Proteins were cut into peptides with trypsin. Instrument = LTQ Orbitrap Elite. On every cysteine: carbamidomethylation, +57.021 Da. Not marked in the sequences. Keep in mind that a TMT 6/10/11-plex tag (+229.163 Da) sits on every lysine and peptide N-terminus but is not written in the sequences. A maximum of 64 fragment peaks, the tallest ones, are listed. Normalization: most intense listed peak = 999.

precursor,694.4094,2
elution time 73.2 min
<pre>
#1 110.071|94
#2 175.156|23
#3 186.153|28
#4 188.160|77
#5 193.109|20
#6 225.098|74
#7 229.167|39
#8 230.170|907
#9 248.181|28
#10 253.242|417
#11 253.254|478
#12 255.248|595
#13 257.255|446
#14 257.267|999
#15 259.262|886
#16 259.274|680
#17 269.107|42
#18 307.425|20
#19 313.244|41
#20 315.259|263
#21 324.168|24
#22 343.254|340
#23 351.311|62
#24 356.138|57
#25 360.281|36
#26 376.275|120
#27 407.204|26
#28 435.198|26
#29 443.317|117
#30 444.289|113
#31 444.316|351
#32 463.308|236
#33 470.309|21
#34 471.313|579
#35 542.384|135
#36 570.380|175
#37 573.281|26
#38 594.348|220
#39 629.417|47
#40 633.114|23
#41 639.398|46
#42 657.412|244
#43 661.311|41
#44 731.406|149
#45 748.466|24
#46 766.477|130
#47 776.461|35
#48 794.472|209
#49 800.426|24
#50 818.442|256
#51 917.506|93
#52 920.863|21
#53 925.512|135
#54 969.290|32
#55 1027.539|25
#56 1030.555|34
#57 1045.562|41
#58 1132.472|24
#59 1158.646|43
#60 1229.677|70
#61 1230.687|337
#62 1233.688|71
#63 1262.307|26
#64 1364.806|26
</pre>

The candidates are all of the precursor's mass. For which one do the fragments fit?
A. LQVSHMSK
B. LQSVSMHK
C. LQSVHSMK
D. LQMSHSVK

A
The counts of b and y ions that match are 13 for A, 7 for B, 9 for C and 5 for D.

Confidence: high
Explained peaks:
m/z 110.07: immonium H
m/z 230.17: whole tag
m/z 315.26: a(1)
m/z 324.17: int. VSH
m/z 343.25: b(1)
m/z 356.14: int. SHM
m/z 376.28: y(1)
m/z 443.32: a(2)
m/z 463.31: y(2)
m/z 471.31: b(2)
m/z 542.38: a(3)
m/z 570.38: b(3)
m/z 594.35: y(3)
m/z 629.42: a(4)
m/z 639.40: b(4)-H2O
m/z 657.41: b(4)
m/z 731.41: y(4)
m/z 766.48: a(5)
m/z 776.46: b(5)-H2O
m/z 794.47: b(5)
m/z 800.43: y(5)-H2O
m/z 818.44: y(5)
m/z 917.51: y(6)
m/z 925.51: b(6)
m/z 1045.56: y(7)